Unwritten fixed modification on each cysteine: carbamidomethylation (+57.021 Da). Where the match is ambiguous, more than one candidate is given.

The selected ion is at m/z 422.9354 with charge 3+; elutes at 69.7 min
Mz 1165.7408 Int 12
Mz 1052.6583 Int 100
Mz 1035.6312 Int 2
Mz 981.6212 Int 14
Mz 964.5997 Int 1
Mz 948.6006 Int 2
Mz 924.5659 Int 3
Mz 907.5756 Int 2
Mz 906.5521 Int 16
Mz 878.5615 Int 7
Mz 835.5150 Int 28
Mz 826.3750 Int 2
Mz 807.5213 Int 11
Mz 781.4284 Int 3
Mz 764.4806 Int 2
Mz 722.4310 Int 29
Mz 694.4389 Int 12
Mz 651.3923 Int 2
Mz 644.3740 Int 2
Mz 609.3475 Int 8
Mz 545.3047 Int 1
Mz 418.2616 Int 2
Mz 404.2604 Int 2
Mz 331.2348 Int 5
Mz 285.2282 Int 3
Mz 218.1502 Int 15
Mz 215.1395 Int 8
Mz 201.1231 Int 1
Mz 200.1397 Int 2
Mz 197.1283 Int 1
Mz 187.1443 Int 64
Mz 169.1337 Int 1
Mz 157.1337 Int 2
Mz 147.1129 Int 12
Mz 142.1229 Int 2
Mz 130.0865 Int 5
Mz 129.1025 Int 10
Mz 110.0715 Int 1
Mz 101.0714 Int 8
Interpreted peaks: 147.1129: y(1) | 218.1502: y(2) | 331.2348: y(3) | 981.6212: y(10) | 1052.6583: y(11) | 1165.7408: y(12) | 215.1395: b(2) | 129.1025: y(1)-H2O | 130.0865: y(1)-NH3 | 200.1397: y(2)-H2O | 201.1231: y(2)-NH3 | 907.5756: y(9)-NH3 | 964.5997: y(10)-NH3 | 1035.6312: y(11)-NH3 | 197.1283: b(2)-H2O | 187.1443: a(2)
Proposed sequence: TLAGPRGGLILAK (prob. 99%)
Precursor error: +1.9 ppm
Matched intensity: 64%
Bonds covered: 6 of 12
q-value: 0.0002
Measured neutral mass: 1265.784 Da

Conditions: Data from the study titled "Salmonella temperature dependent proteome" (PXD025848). The sample under study is from Salmonella enterica subsp. enterica serovar Typhimurium str. 14028S. Sample details: strain: 14028s (NCTC 12023); genotype: wild type; material: whole cell lysate; treatment: growth temperature 20 °C; medium: LB medium. Protein digestion was performed with trypsin. The experiment used Q Exactive as its mass spectrometer.